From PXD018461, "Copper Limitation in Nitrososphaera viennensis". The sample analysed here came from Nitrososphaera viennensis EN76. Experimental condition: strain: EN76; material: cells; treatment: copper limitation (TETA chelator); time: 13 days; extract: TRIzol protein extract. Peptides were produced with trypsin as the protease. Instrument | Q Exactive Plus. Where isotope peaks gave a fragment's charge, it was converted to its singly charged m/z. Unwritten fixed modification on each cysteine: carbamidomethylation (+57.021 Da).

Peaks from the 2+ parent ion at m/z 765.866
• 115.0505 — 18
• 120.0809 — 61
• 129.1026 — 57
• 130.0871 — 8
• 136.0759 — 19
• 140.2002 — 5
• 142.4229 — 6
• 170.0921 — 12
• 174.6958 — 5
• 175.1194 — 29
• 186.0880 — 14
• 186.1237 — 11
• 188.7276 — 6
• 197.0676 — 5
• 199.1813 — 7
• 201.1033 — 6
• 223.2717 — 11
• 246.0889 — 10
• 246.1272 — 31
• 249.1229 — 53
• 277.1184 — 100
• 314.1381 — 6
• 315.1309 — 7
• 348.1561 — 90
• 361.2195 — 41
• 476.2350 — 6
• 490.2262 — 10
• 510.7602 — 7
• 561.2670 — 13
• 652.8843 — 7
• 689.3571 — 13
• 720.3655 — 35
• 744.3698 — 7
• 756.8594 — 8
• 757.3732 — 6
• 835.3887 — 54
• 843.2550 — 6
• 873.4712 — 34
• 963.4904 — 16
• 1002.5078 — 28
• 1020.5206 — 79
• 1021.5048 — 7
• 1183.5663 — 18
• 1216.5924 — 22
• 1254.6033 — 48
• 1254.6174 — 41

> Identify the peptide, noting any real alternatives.
FEAYGKDIMDSVR
Confidence: 99%

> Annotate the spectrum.
b2+ at 277.1184, b3+ at 348.1561, y9+ at 1020.5206, immonium F at 120.0809, y7+ at 835.3887, a2+ at 249.1229, y3+ at 361.2195, y11+ at 1254.6174, y6+ at 720.3655, y1+ at 175.1194, y9-H2O+ at 1002.5078, immonium Y at 136.0759, y10+ at 1183.5663, y8+ at 963.4904, int(GK) at 186.1237, prec-H2O++ at 756.8594, y9++ at 510.7602

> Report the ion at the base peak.
The peak at m/z 277.1184 comes from b2+, that is, the first 2 residues (FE), charge 1+.